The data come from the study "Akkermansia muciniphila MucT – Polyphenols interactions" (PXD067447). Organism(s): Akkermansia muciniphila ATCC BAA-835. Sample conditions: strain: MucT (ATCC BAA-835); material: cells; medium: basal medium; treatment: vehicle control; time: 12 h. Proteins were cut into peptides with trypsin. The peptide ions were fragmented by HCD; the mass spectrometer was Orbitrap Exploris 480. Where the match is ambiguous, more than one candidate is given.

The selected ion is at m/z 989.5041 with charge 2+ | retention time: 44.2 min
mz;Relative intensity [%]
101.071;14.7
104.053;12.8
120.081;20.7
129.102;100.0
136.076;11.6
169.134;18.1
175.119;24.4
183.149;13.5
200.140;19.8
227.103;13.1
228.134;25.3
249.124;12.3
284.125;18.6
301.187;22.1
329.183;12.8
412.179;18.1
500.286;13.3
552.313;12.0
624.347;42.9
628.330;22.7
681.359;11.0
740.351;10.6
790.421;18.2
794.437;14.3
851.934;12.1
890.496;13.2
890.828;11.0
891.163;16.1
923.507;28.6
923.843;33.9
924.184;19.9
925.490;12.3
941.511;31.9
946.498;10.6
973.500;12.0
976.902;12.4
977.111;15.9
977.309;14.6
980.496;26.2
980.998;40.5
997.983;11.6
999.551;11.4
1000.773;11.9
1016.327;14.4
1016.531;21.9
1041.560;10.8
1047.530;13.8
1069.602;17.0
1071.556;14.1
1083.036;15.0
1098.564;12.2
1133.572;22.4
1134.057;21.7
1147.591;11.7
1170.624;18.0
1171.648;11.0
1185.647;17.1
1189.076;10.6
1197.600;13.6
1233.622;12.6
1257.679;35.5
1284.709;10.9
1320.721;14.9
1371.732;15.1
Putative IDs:
1. EFSDELSTKFLETYLR	fairly confident
Modifications: none | Formula: C90H136N20O30 | Monoisotopic mass: 1976.9731 Da | Error: +10.4 ppm | Explained intensity: 24% | Bond coverage: 7 of 15 | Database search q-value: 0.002 | Source protein: Carboxyl-terminal protease (Amuc_1631, B2UM07) | Protein positions: 61-76 | Observed mass: 1976.994 Da
Peak identities:
| m/z | ion |
|---|---|
| 120.081 | imm F |
| 136.076 | imm Y |
| 175.119 | y1+ |
| 249.124 | a2+ |
| 552.313 | y4+ |
| 681.359 | y5+ |
| 794.437 | y6+ |
| 923.507 | y7-H2O+ |
| 941.511 | y7+ |
| 980.496 | parent-H2O++ |
| 980.998 | parent-H2O++ iso1 |
| 1069.602 | y8+ |
| 1257.679 | y10+ |